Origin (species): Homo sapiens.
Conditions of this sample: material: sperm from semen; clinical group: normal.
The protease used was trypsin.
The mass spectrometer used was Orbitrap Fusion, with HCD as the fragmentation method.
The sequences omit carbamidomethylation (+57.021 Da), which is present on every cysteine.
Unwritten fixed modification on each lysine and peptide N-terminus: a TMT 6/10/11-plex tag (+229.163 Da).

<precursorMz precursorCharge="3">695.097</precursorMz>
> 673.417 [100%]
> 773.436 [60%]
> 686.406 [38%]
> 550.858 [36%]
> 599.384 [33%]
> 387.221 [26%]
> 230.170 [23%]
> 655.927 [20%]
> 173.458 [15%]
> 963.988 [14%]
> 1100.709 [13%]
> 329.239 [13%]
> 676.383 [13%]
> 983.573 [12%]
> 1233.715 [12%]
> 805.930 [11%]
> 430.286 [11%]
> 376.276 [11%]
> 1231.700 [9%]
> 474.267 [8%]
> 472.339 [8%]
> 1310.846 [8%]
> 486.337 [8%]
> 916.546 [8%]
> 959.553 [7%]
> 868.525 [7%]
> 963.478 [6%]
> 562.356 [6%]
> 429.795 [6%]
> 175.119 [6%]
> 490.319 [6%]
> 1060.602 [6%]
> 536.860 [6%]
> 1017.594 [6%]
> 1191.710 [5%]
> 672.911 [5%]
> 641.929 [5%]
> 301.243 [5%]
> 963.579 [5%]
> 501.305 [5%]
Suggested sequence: KITGIEPLPGENK - 0.99
Backbone bonds with an ion: 8 of 12
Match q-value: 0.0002
Measured neutral mass: 2082.269 Da
Order not fixed by the main ion series: K1-G4, G10-E11
Explained peaks:
230.17 → cleaved tag
376.28 → y1
387.22 → y5²⁺
429.80 → b4²⁺
486.34 → b5²⁺
490.32 → y2
550.86 → b6²⁺
599.38 → b7²⁺
655.93 → b8²⁺
676.38 → y4
773.44 → y5
983.57 → y7
1100.71 → b6
1310.85 → b8